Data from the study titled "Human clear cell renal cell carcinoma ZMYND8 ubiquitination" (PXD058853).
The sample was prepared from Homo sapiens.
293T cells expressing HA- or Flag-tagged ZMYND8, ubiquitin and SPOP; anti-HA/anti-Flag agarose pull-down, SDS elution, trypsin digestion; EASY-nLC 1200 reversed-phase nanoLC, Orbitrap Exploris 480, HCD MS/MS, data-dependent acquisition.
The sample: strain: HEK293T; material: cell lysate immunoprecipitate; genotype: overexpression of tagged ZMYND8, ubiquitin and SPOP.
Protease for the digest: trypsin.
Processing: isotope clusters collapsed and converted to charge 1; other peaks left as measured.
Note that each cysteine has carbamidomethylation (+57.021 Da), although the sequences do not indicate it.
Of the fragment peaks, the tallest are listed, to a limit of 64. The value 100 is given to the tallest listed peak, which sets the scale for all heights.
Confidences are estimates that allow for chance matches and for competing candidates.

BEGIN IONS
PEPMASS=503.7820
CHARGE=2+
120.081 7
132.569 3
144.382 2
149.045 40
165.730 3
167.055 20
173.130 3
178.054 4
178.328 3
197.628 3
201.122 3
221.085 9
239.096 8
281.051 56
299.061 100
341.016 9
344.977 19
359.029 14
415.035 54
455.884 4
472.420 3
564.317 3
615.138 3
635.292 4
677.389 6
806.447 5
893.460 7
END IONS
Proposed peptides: {"LSEIELFR": "favoured"}
Observed mass: 1005.549 Da
Matched peaks:
893.460 → y7
120.081 → F immonium
677.389 → y5
806.447 → y6
201.122 → b2
173.130 → a2
564.317 → y4